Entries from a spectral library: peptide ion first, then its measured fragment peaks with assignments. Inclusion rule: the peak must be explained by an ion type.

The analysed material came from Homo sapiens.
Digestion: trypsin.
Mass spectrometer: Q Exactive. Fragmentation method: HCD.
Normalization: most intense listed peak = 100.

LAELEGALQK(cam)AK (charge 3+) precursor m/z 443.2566
102.055 47 E immonium
129.102 30 y1-H2O
130.086 14 y1-NH3
147.113 42 y1
157.133 100 a2
173.091 27 internal AE-CO
185.128 62 b2
187.071 11 internal EG
201.086 90 internal AE
215.139 88 internal EL-CO
218.149 20 y2
225.122 24 internal EL-H2O
243.133 62 internal EL
258.108 10 internal EGA
296.162 10 b3-H2O
314.170 43 b3
386.735 18 y7^2
403.266 37 y3
451.258 20 y8^2
507.800 34 y9^2
513.313 12 y4-H2O
514.296 18 y4-NH3
531.325 46 y4
563.317 22 y10-H2O^2
607.835 19 y11^2
644.405 46 y5
715.441 13 y6
772.466 86 y7
901.508 51 y8
How sure: probable, 90%

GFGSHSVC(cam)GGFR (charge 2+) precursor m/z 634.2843
110.071 49 H immonium
120.081 34 F immonium
175.119 100 y1
177.102 32 a2
205.096 25 b2
451.210 21 y8-H2O^2
460.213 47 y8^2
532.239 33 y10^2
573.244 19 b6
596.258 38 y5
625.284 48 p-H2O^2
695.327 30 y6
782.358 98 y7
919.421 29 y8
How sure: confident, 99%